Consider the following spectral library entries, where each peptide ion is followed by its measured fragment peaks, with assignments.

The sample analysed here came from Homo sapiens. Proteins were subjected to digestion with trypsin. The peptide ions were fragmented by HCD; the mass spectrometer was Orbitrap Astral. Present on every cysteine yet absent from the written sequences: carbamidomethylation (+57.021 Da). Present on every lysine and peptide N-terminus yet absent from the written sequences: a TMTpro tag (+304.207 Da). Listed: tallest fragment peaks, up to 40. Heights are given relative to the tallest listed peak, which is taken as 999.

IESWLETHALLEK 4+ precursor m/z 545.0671
110.07 230 <imm. H>
159.09 999 <imm. W>
187.09 92
230.17 84
281.68 147 <y2-H2O++>
305.21 120 <whole tag>
310.15 127 <internal-THA>
368.15 121 <internal-ETH>
388.23 104
388.29 81
390.31 192 <a1>
396.73 102
418.30 264 <b1>
451.32 331 <y1>
467.27 81
507.82 87 <y6++>
519.34 135 <a2>
547.34 327 <b2>
580.36 551 <y2>
616.36 218 <b3-H2O>
622.86 85 <y8++>
634.37 350 <b3>
641.84 150 <b8-H2O++>
665.36 124
677.35 289 <b9-H2O++>
686.36 356 <b9++>
693.44 191 <y3>
742.90 152 <b10++>
792.45 89
806.53 240 <y4>
820.45 91 <b4>
857.98 88
861.49 78
869.12 79
877.56 185 <y5>
897.45 169
941.64 120
982.61 83
1173.41 167
1223.63 100
Confidence: 99%

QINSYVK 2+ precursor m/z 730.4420
110.07 397
175.14 189
195.09 193
248.19 203
268.09 188
365.22 219
433.27 999 <b1>
451.32 309 <y1>
466.26 185
478.24 249
507.79 222
523.31 209
526.82 270
543.79 272
546.35 246 <b2>
550.39 269 <y2>
561.28 353
564.41 357
591.34 331
631.37 230
663.66 438
715.45 380
718.34 624
721.41 211
746.38 507
747.43 335 <b4>
774.60 294
822.45 247
827.41 759
914.54 255 <y5>
981.57 233
1019.60 202
1101.42 452
1177.45 427
1298.74 408
1304.87 208
1333.27 279
1345.58 196
1596.77 218
1704.78 194
Confidence: 95%

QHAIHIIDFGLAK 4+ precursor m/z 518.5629
110.07 268 <imm. H>
120.08 108 <imm. F>
235.11 149
388.30 98
411.57 97 <b8+++>
418.30 108
430.71 112
432.26 286
445.93 107
446.26 999 <b5++>
451.32 789 <y1>
453.89 127
503.30 161
510.52 169
522.36 349 <y2>
559.34 175 <b7++>
566.57 127
611.33 170
616.86 377 <b8++>
637.06 115
639.14 190
642.37 118
651.37 109
663.38 100
664.88 227
677.39 129
710.40 169
718.90 291 <b10++>
719.99 182
729.73 235
745.42 158
752.63 171
754.46 103
775.45 206 <b11++>
781.34 119
797.44 122
820.11 108
886.50 454
933.96 104
1048.30 186
Confidence: 99%

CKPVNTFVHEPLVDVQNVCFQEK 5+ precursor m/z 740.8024
110.07 212 <imm. H>
120.08 397 <imm. F>
233.18 102
243.11 110 <internal-QN>
280.13 139
305.21 111 <whole tag>
308.11 148 <internal-CF>
345.71 145 <y3-H2O++>
425.24 141 <internal-PLVD>
451.32 456 <y1>
497.28 126
580.36 339 <y2>
607.34 117
607.67 289 <b10+++>
630.33 142
640.02 121 <b11+++>
647.35 131
677.71 451 <b12+++>
691.40 181 <y3-NH3>
701.41 136
708.42 294 <y3>
710.74 321 <b13+++>
712.41 111
727.91 122
728.41 280 <b7++>
748.74 292
749.08 999 <b14+++>
777.95 380 <b8++>
782.10 292 <b15+++>
787.78 122
813.42 138
824.78 190 <b16+++>
833.42 107
846.48 317 <b9++>
855.49 229 <y4>
862.80 185 <b17+++>
885.20 105
911.00 524 <b10++>
1015.52 136 <y5>
1123.11 145 <b14++>
Confidence: 99%

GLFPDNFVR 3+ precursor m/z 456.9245
120.08 999 <imm. F>
185.09 137
213.09 211
221.09 117
230.08 114
248.19 146
357.08 117
362.24 622 <b1>
366.18 175
374.19 198 <y6++>
377.14 178 <internal-DNF>
431.20 188
447.32 235 <a2>
475.32 859 <b2>
512.25 212
535.30 650 <y4>
548.37 205
555.95 255
572.24 119
594.39 190 <a3>
622.39 284 <b3>
624.81 135
650.33 434 <y5>
660.36 231
670.82 173
723.40 154
747.38 226 <y6>
748.35 337
821.42 123
838.93 138
848.06 416
928.56 128
962.98 219
970.35 314
986.09 547
986.17 567
986.24 652
986.31 429
986.35 396
1007.16 345
Confidence: 99%